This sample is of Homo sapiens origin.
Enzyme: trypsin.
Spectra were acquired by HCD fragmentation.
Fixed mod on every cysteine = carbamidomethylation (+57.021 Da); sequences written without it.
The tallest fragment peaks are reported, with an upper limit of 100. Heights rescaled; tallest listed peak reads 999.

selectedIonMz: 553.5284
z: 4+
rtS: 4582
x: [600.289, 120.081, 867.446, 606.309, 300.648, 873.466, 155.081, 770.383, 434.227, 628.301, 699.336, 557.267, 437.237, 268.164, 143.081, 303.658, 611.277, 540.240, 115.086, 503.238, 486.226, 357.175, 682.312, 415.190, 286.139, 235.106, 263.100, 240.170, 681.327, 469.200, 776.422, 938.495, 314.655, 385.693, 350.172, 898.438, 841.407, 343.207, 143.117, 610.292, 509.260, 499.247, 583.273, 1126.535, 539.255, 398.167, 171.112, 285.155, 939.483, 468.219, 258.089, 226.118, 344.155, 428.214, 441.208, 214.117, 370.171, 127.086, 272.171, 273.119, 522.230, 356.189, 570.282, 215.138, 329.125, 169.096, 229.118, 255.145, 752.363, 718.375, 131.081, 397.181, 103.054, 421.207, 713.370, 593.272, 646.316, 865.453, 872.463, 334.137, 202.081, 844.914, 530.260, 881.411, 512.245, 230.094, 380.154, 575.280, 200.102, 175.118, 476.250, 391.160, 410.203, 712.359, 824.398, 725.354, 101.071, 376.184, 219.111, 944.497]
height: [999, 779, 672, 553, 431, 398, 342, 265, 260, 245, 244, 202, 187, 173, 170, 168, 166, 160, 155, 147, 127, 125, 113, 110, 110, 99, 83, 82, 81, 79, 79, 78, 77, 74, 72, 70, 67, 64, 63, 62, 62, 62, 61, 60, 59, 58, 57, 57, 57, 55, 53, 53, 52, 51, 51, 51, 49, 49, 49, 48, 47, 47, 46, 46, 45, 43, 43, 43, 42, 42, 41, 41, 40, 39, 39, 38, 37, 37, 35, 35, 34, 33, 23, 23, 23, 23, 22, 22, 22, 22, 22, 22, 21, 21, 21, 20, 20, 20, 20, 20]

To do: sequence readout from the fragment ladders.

For precursor m/z 553.5284 and charge 4+: neutral mass 2210.084 Da.

Reading the y ions from the C-terminus, with water plus a proton (19.018) as the start:
y1 175.118: +156.100 = R
y2 272.171: +97.053 = P
y3 343.207: +71.036 = A
y4 503.238: +160.031 = C(+57.02)
y5 600.289: +97.051 = P
y6 713.370: +113.081 = L/I
y8 867.446: +154.076 = a gap, perhaps G + P
y9 938.495: +71.049 = A
Between the last y ion and the whole peptide (MH+): 1272.60 = a gap, not read here

Reading the b ions from the N-terminus, with a proton (1.007) as the start:
b2 143.081: +142.074 = tentatively A + A
b4 344.155: +201.074 = a gap, perhaps N + S
b5 415.190: +71.035 = A
b6 486.226: +71.036 = A
b7 557.267: +71.041 = A
b8 628.301: +71.034 = A
b9 699.336: +71.035 = A
b10 770.383: +71.047 = A
b11 841.407: +71.024 = A
b12 898.438: +57.031 = G
b14 1126.535: +228.097 = a gap, perhaps D + L/I, or E + V, or M + P, or N + N

Joining the ladders at b 1126.535 and y 938.495: 147.07 = F

The steps fix [gap 142.074][gap 201.074]AAAAAAAG[gap 228.097]FA[gap 154.076]LPCAPR, where a mass stands for residues that they leave open. I and L are not distinguished.

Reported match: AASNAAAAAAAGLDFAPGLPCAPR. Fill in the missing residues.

The gap of 142.074 is AA, calculated 142.074.
The gap of 201.074 is SN, calculated 201.075.
The gap of 228.097 is LD, calculated 228.111.
The gap of 154.076 is PG, calculated 154.074.
Peptide mass: 2210.090 Da (calculated).

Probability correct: 99%
Matched peaks: 115.086 = a2+; 120.081 = imm(F); 127.086 = int. PG-CO; 143.081 = b2+; 143.117 = int. GL-CO; 155.081 = int. PG; 169.096 = int. AP; 171.112 = int. GL; 175.118 = y1+; 200.102 = int. AAG; 202.081 = int. SN; 214.117 = int. AAA; 219.111 = int. FA; 226.118 = int. APG; 229.118 = int. LD; 230.094 = int. PC-CO; 235.106 = int. DF-CO; 255.145 = y2-NH3+; 258.089 = int. PC; 263.100 = int. DF; 268.164 = int. PGL; 272.171 = y2+; 273.119 = int. ASN; 285.155 = int. AAAA; 286.139 = int. GLD; 300.648 = y5++; 329.125 = int. PCA; 334.137 = int. DFA; 343.207 = y3+; 344.155 = b4+; 357.175 = int. AGLD; 376.184 = int. LDF; 397.181 = b5-H2O+; 398.167 = b5-NH3+; 415.190 = b5+; 434.227 = y8++; 468.219 = b6-H2O+; 469.200 = b6-NH3+; 486.226 = b6+; 503.238 = y4+; 539.255 = b7-H2O+; 540.240 = b7-NH3+; 557.267 = b7+; 583.273 = y5-NH3+; 600.289 = y5+; 610.292 = b8-H2O+; 611.277 = b8-NH3+; 628.301 = b8+; 681.327 = b9-H2O+; 682.312 = b9-NH3+; 699.336 = b9+; 712.359 = y14-H2O++; 713.370 = y6+; 752.363 = b10-H2O+; 770.383 = b10+; 824.398 = b11-NH3+; 841.407 = b11+; 867.446 = y8+; 881.411 = b12-NH3+; 898.438 = b12+; 938.495 = y9+; 1126.535 = b14+